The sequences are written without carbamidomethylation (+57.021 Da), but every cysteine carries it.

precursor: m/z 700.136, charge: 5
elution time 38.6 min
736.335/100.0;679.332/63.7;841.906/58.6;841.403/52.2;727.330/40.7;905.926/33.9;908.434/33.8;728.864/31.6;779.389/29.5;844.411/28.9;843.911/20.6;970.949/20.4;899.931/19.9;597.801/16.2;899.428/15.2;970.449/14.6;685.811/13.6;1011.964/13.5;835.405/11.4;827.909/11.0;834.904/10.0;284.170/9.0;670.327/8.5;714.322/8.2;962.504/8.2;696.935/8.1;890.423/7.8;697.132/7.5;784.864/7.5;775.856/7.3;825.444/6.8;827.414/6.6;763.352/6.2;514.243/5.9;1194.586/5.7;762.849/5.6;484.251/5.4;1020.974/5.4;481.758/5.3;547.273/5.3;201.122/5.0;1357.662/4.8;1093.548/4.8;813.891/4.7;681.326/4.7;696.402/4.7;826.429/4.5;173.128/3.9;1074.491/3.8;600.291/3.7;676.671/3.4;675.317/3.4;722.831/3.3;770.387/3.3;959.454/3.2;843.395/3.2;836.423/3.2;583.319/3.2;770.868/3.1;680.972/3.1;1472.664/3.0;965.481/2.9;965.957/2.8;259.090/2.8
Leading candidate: DLIYCHRPDAETPIEETVYTMHELVAEHK (99%)
Modifications: only the fixed ones | Monoisotopic mass: 3495.6439 Da | Share of listed intensity explained: 86% | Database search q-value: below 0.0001 | Protein: L-glyceraldehyde 3-phosphate reductase (gpr1, A0A0D8FWV0) | Specificity: one end was not made by the enzyme
Ions assigned: 736.335 b(12)^2+ | 679.332 y(11)^2+ | 841.906 b(14)^2+ M+1 | 841.403 b(14)^2+ | 727.330 b(12)-18^2+ | 905.926 b(15)^2+ | 908.434 y(15)^2+ | 728.864 y(12)^2+ | 779.389 y(13)^2+ | 844.411 y(14)^2+ M+1 | 843.911 y(14)^2+ | 970.949 b(16)^2+ M+1 | 899.931 y(15)-18^2+ M+1 | 597.801 y(10)^2+ | 899.428 y(15)-18^2+ | 970.449 b(16)^2+ | 685.811 b(11)^2+ | 1011.964 b(17)-18^2+ | 835.405 y(14)-17^2+ | 834.904 y(14)-18^2+ | 284.170 y(2) | 670.327 y(11)-18^2+ | 962.504 y(8) | 784.864 b(13)^2+ | 775.856 b(13)-18^2+ | 825.444 y(7) | 1194.586 y(10) | 484.251 y(4) | 1020.974 b(17)^2+ | 481.758 y(8)^2+ | 547.273 y(9)^2+ | 201.122 a(2) | 1357.662 y(11) | 1093.548 y(9) | 696.402 y(6) | 770.387 y(13)-18^2+ | 583.319 y(5) | 770.868 y(13)-17^2+ | 259.090 internal EE

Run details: Taxon: Ferrimicrobium acidiphilum DSM 19497. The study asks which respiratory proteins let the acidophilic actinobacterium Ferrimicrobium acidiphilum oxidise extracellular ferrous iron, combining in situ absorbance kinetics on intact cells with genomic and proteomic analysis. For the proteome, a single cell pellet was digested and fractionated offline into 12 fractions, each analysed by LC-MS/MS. The sample: strain: DSM 19497; material: cells. Cleaved with trypsin. The instrument was Orbitrap Fusion, and the fragmentation method was HCD.